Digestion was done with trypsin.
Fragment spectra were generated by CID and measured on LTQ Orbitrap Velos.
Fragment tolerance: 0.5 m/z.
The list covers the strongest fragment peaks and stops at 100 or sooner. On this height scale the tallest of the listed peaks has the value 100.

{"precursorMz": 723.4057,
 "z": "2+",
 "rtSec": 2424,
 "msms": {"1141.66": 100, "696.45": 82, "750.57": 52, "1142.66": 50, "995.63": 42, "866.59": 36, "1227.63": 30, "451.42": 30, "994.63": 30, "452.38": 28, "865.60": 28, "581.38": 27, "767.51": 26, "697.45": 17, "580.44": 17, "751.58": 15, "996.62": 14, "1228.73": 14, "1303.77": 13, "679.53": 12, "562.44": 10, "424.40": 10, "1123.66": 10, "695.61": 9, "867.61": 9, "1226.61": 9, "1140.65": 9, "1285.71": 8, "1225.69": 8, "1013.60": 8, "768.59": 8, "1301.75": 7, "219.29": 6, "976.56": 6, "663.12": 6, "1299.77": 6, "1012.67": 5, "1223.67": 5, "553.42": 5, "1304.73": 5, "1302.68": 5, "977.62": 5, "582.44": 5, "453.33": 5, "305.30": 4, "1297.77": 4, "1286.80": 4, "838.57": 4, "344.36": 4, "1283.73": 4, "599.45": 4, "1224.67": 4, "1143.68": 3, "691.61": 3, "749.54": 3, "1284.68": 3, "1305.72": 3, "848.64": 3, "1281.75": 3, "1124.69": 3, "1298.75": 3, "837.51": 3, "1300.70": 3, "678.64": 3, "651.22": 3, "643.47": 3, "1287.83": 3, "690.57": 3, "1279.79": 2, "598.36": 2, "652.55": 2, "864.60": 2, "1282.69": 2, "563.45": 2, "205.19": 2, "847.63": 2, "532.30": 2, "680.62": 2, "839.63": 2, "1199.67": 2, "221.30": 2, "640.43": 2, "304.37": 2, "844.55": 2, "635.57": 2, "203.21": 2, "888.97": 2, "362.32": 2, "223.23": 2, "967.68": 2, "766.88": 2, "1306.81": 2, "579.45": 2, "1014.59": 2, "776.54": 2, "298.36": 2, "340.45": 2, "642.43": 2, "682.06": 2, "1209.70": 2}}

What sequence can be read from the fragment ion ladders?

Given a precursor m/z of 723.4057 and a charge of 2+, the neutral mass equals 1444.797 Da.

y ions in order from the C-terminus, measured from water plus a proton (19.018):
y1 451.42: +432.40 = K(+304.21)
y2 580.44: +129.02 = E
y3 679.53: +99.09 = V
y4 750.57: +71.04 = A
y5 865.60: +115.03 = D
y6 994.63: +129.03 = E
From: last y ion; to: whole peptide (MH+); difference: 451.17 = F with the terminal +304.21

Start at 1.007 (a proton) and follow the b series from the N-terminus:
b1 452.38: +451.37 = F with the terminal +304.21
b2 581.38: +129.00 = E
b3 696.45: +115.07 = D
b4 767.51: +71.06 = A
b5 866.59: +99.08 = V
b6 995.63: +129.04 = E
Final b -> MH+ less water: 432.16 = K(+304.21)

The match is the peptide (itraq8)-FEDAVEK(itraq8). Its calculated mass is 1444.802 Da.

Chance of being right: 99%
Assigned peaks:
424.40: a_1
451.42: y_1
452.38: b_1
453.33: b_1 isotope
553.42: a_2
562.44: y_2-H2O
580.44: y_2
581.38: b_2
582.44: b_2 isotope
679.53: y_3
680.62: y_3 isotope
696.45: b_3
697.45: b_3 isotope
749.54: b_4-H2O
750.57: y_4
751.58: y_4 isotope
767.51: b_4
768.59: b_4 isotope
838.57: a_5
847.63: y_5-H2O
865.60: y_5
866.59: b_5
867.61: b_5 isotope
976.56: y_6-H2O
994.63: y_6
995.63: b_6
996.62: b_6 isotope